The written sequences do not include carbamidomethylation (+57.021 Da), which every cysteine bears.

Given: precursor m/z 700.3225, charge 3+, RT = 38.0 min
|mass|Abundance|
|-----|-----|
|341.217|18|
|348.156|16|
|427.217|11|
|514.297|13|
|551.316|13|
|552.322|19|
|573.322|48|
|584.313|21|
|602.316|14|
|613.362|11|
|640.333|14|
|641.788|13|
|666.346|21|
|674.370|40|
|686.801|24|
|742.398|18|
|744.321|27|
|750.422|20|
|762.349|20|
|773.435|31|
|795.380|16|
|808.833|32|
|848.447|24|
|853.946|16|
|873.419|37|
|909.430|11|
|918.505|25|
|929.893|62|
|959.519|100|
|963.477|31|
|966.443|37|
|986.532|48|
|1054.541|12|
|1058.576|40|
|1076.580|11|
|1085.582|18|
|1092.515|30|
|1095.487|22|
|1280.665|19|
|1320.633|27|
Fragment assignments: 551.32 y5; 666.35 y6 +D; 795.38 y7 +E; 909.43 y8 +N; 966.44 y9 +G; 1095.49 y10 +E; 348.16 b3 +SIM[+15.9949]; 762.35 b6 +VWE; 744.32 b6-H2O
Call: SIM[+15.9949]VWEIEEGNEDYAVAK
Posterior probability: 0.90
Other possibilities: none close
PTMs: oxidation on M3 | Formula: C92H139N21O33S | Precursor error: -5.1 ppm | Intensity explained: 18% | Bonds covered: 8 of 17 | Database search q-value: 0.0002 | Neutral mass: 2097.946 Da

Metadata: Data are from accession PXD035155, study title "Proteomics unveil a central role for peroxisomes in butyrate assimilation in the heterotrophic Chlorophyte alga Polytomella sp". The sample originates from Polytomella sp. SAG 198.80. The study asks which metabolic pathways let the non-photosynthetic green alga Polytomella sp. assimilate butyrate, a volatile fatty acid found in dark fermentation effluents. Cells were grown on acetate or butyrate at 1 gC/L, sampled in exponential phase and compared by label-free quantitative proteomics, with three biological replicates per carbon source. Conditions of this sample: strain: SAG 198.80; material: cells; medium: HAP medium with acetate (1 gC/L); time: exponential growth phase. Proteins were cut into peptides with trypsin. Measured on Q Exactive HF.